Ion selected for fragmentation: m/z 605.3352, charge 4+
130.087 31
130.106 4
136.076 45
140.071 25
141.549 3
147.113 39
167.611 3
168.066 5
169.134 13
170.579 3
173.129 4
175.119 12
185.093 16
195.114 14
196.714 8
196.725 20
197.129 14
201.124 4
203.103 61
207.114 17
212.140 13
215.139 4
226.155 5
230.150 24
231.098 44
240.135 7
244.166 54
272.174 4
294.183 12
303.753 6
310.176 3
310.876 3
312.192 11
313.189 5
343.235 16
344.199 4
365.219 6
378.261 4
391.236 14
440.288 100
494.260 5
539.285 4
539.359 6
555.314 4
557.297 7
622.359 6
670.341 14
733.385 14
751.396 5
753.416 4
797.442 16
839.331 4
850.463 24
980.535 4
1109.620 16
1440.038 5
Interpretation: TETKPPVAEKEVPSKEEVPPVK, 0.90
Calculated monoisotopic mass: 2417.3054 Da | Mass error: +2.6 ppm | Explained intensity: 61% | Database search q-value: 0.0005 | Measured neutral mass: 2417.312 Da | Residues whose order the peaks leave open: T1-E2, T3-P5, P6-V7, A8-V12, P13-K15, P20-V21
Matched peaks: 130.087 -> y_1-NH3; 147.113 -> y_1; 169.134 -> int. PV-CO; 185.093 -> int. PS; 195.114 -> int. PP; 197.129 -> int. PV; 203.103 -> a_2; 212.140 -> int. TK-H2O; 226.155 -> int. KP; 230.150 -> int. TK; 231.098 -> b_2; 294.183 -> int. PPV; 313.189 -> int. PSK; 343.235 -> y_3; 365.219 -> int. PPVA; 440.288 -> y_4; 494.260 -> int. PPVAE; 539.285 -> b_5-H2O; 539.359 -> y_5; 555.314 -> y_10^2+; 557.297 -> b_5; 622.359 -> int. PPVAEK; 670.341 -> int. PSKEEV; 753.416 -> b_7; 797.442 -> y_7; 1109.620 -> y_10

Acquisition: Derived from Equus caballus. The sample: material: dental pulp of cheek tooth; extract: guanidine hydrochloride extract. Proteins were cut into peptides with trypsin. The instrument in this experiment was Q Exactive HF.